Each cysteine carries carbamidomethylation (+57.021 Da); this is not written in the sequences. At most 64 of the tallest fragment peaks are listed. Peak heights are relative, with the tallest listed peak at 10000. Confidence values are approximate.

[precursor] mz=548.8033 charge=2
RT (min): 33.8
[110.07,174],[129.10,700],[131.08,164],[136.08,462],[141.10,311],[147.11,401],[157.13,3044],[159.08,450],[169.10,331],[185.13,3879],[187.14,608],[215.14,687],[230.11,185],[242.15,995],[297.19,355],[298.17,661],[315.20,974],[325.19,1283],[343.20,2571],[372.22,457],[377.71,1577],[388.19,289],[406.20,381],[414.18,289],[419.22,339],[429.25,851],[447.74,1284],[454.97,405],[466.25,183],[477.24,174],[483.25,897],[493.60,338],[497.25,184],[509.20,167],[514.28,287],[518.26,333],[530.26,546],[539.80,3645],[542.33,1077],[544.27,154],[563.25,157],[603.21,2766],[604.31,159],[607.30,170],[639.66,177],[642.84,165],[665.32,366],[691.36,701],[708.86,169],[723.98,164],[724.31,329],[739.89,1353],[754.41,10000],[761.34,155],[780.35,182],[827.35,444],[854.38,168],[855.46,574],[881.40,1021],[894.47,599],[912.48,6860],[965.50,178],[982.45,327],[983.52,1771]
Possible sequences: {"LAGTPDLGPQK": "99%"}
Modifications: none; Calculated mass: 1095.5924 Da; Bond coverage: 8 of 10; Protein's organism: Homo sapiens; Order not fixed by the main ion series: P5-D6, P9-Q10
Peak assignments: 147.11 [y1]; 372.22 [y3]; 429.25 [y4]; 542.33 [y5]; 754.41 [y7]; 377.71 [y7^2]; 855.46 [y8]; 912.48 [y9]; 983.52 [y10]; 185.13 [b2]; 242.15 [b3]; 343.20 [b4]; 129.10 [y1-H2O]; 419.22 [y8-H2O^2]; 894.47 [y9-H2O]; 447.74 [y9-H2O^2]; 965.50 [y10-H2O]; 483.25 [y10-H2O^2]; 325.19 [b4-H2O]; 157.13 [a2]; 315.20 [a4]; 539.80 [p-H2O^2]; 131.08 [GT-CO internal]; 159.08 [GT internal]; 230.11 [AGT internal]

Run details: Sample species: Homo sapiens. Ion dissociation was performed by HCD.